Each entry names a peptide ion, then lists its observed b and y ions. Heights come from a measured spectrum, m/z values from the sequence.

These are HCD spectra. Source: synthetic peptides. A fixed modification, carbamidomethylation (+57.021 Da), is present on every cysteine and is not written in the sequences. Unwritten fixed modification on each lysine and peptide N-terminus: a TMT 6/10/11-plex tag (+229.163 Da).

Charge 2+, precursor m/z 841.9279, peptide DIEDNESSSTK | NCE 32
| 345.1971 | 75 | b1+
| 376.2757 | 36 | y1+
| 458.2812 | 31 | b2+
| 477.3234 | 21 | y2+
| 564.3555 | 22 | y3+
| 587.3238 | 35 | b3+
| 651.3875 | 22 | y4+
| 702.3508 | 100 | b4+
| 738.4195 | 43 | y5+
| 816.3937 | 19 | b5+
| 867.4621 | 14 | y6+
| 945.4363 | 26 | b6+
| 981.5050 | 69 | y7+
| 1032.4683 | 10 | b7+
| 1096.5320 | 21 | y8+
| 1119.5004 | 7 | b8+
| 1225.5746 | 24 | y9+
| 1307.5801 | 7 | b10+
| 1338.6586 | 18 | y10+

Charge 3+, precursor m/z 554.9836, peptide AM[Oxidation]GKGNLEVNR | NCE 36
| 175.1190 | 100 | y1+
| 289.1619 | 10 | y2+
| 301.2073 | 31 | b1+
| 388.2303 | 60 | y3+
| 431.7647 | 7 | b4++
| 448.2427 | 2 | b2+
| 517.2969 | 26 | b6++
| 573.8389 | 17 | b7++
| 579.8433 | 17 | y8++
| 608.3540 | 83 | y9++
| 630.3569 | 12 | y5+
| 638.3602 | 57 | b8++
| 681.8717 | 7 | y10++
| 687.8944 | 14 | b9++
| 744.3999 | 10 | y6+
| 744.9159 | 19 | b10++
| 801.4213 | 17 | y7+

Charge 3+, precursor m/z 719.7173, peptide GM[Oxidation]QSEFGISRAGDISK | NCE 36
| 287.1917 | 10 | b1+
| 376.2757 | 21 | y1+
| 434.2271 | 3 | b2+
| 463.3078 | 32 | y2+
| 488.2929 | 6 | y7++
| 531.8089 | 6 | y8++
| 562.2856 | 3 | b3+
| 576.3918 | 100 | y3+
| 588.3509 | 2 | y9++
| 616.8616 | 7 | y10++
| 649.3177 | 3 | b4+
| 669.8373 | 6 | b10++
| 690.3959 | 41 | y11++
| 691.4188 | 9 | y4+
| 748.4402 | 26 | y5+
| 754.9172 | 16 | y12++
| 778.3603 | 13 | b5+
| 791.3801 | 34 | b13++
| 798.4332 | 14 | y13++
| 819.4774 | 29 | y6+
| 847.9221 | 1 | b14++
| 862.4625 | 17 | y14++
| 925.4287 | 4 | b6+
| 935.9802 | 2 | y15++
| 982.4501 | 13 | b7+
| 1095.5342 | 4 | b8+
| 1182.5663 | 1 | b9+
| 1781.8690 | 3 | b15+

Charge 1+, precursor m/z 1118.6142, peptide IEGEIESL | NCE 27
| 343.2543 | 37 | b1+
| 348.1765 | 1 | y3+
| 472.2969 | 58 | b2+
| 529.3184 | 12 | b3+
| 658.3609 | 85 | b4+
| 771.4450 | 79 | b5+
| 776.3672 | 5 | y7+
| 900.4876 | 100 | b6+
| 987.5196 | 45 | b7+

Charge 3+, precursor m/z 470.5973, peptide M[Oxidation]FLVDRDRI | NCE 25
| 280.1692 | 100 | y4++
| 337.6826 | 1 | y5++
| 377.2056 | 1 | b1+
| 517.2931 | 1 | y8++
| 524.2740 | 3 | b2+
| 561.7944 | 2 | b7++
| 637.3581 | 2 | b3+
| 851.4534 | 10 | b5+

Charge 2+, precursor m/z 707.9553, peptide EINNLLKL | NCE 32
| 359.2128 | 48 | b1+
| 472.2969 | 26 | b2+
| 489.3598 | 31 | y2+
| 586.3398 | 15 | b3+
| 602.4438 | 25 | y3+
| 642.4080 | 100 | b7++
| 700.3827 | 15 | b4+
| 715.5280 | 13 | y4+
| 813.4668 | 26 | b5+
| 829.5709 | 11 | y5+
| 926.5508 | 23 | b6+
| 943.6138 | 29 | y6+
| 1056.6979 | 21 | y7+

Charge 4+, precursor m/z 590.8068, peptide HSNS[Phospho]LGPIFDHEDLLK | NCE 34
| 184.1182 | 5 | b1++
| 227.6342 | 3 | b2++
| 245.1835 | 2 | y2++
| 284.6557 | 32 | b3++
| 367.2291 | 25 | b1+
| 368.1548 | 8 | b4++
| 376.2757 | 100 | y1+
| 453.2076 | 5 | b6++
| 454.2611 | 14 | b2+
| 485.9397 | 21 | y10+++
| 489.3598 | 55 | y2+
| 492.2898 | 31 | y6++
| 549.8033 | 10 | y7++
| 568.3041 | 24 | b3+
| 602.4438 | 27 | y3+
| 623.3375 | 46 | y8++
| 679.8795 | 18 | y9++
| 717.4708 | 32 | y4+
| 728.4059 | 42 | y10++
| 756.9166 | 63 | y11++
| 813.4587 | 3 | y12++
| 846.5134 | 16 | y5+
| 983.5723 | 6 | y6+
| 1098.5992 | 4 | y7+

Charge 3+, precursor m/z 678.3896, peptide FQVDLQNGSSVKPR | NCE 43
| 175.1190 | 15 | y1+
| 272.1717 | 25 | y2+
| 364.7527 | 3 | y4++
| 377.2386 | 29 | b1+
| 451.7847 | 3 | y6++
| 480.2954 | 5 | y7++
| 505.2972 | 52 | b2+
| 537.3169 | 4 | y8++
| 601.3462 | 3 | y9++
| 604.3656 | 19 | b3+
| 629.4296 | 6 | y3+
| 657.8882 | 12 | y10++
| 715.4017 | 2 | y11++
| 719.3926 | 100 | b4+
| 728.4980 | 3 | y4+
| 764.9359 | 2 | y12++
| 815.5300 | 8 | y5+
| 832.4766 | 11 | b5+
| 902.5621 | 6 | y6+
| 930.0250 | 4 | b13++
| 959.5836 | 14 | y7+
| 960.5352 | 9 | b6+
| 1073.6265 | 18 | y8+
| 1201.6851 | 12 | y9+
| 1314.7692 | 5 | y10+
| 1429.7960 | 6 | y11+
| 1528.8645 | 2 | y12+

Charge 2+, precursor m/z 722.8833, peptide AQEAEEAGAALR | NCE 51
| 175.1190 | 100 | y1+
| 288.2030 | 9 | y2+
| 301.2073 | 63 | b1+
| 359.2401 | 6 | y3+
| 429.2659 | 45 | b2+
| 430.2773 | 11 | y4+
| 487.2987 | 5 | y5+
| 558.3085 | 71 | b3+
| 629.3456 | 38 | b4+
| 687.3784 | 5 | y7+
| 758.3882 | 37 | b5+
| 816.4210 | 1 | y8+
| 887.4308 | 20 | b6+
| 958.4679 | 4 | b7+
| 1015.4894 | 5 | b8+
| 1016.5007 | 3 | y10+

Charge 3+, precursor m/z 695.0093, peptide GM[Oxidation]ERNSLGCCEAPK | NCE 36
| 237.1679 | 12 | y2++
| 287.1917 | 3 | b1+
| 360.1890 | 3 | b4++
| 376.2757 | 20 | y1+
| 417.2105 | 3 | b5++
| 460.7265 | 2 | b6++
| 473.3285 | 100 | y2+
| 517.2686 | 2 | b7++
| 544.3656 | 36 | y3+
| 563.2697 | 2 | b3+
| 705.8099 | 2 | b10++
| 760.8792 | 14 | y11++
| 770.3312 | 12 | b11++
| 805.8498 | 7 | b12++
| 825.4005 | 14 | y12++
| 833.4388 | 14 | y5+
| 993.4695 | 5 | y6+
| 1050.4910 | 14 | y7+
| 1163.5751 | 3 | y8+
| 1250.6071 | 3 | y9+
| 1364.6500 | 3 | y10+
| 1610.6923 | 2 | b12+

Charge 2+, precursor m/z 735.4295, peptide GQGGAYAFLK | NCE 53
| 287.1917 | 84 | b1+
| 376.2757 | 48 | y1+
| 415.2502 | 49 | b2+
| 472.2717 | 41 | b3+
| 489.3598 | 11 | y2+
| 529.2932 | 100 | b4+
| 600.3303 | 90 | b5+
| 636.4282 | 6 | y3+
| 707.4653 | 3 | y4+
| 763.3936 | 45 | b6+
| 834.4307 | 12 | b7+